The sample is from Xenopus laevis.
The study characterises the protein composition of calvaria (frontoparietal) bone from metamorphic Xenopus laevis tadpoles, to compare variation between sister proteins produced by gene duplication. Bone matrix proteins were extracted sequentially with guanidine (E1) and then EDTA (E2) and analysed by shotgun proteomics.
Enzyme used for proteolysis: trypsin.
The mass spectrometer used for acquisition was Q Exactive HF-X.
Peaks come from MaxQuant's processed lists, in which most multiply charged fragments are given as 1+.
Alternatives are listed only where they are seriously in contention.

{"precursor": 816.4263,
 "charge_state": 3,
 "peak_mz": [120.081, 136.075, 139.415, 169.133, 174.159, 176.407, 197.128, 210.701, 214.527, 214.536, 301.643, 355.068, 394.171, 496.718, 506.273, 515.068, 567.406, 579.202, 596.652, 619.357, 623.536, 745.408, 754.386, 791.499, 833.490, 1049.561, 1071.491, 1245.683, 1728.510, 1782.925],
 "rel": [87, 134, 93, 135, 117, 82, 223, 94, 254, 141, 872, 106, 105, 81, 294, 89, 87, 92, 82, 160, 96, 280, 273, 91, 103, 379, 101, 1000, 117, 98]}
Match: QPGQPFVTM(+15.99)SLPVTDTLIPSFR (prob. 90%)
Mods: oxidation on M9
Formula: C111H175N27O33S
Monoisotopic mass: 2446.2566 Da
Mass error: +0.2 ppm
Source protein: Complement C3 (c3.L, A0A1L8H349)
Organism: Xenopus laevis
Order taken from the database: Q1-V7, T8-L11, P12-V13, T14-D15, T16-L17, P19-R22
Marked peaks:
- 120.081: imm(F)
- 169.133: PV-28 internal
- 197.128: PV internal
- 394.171: b4-17
- 506.273: y4
- 619.357: y5
- 754.386: b7
- 833.490: y7
- 1049.561: y9
- 1071.491: b10-18
- 1245.683: y11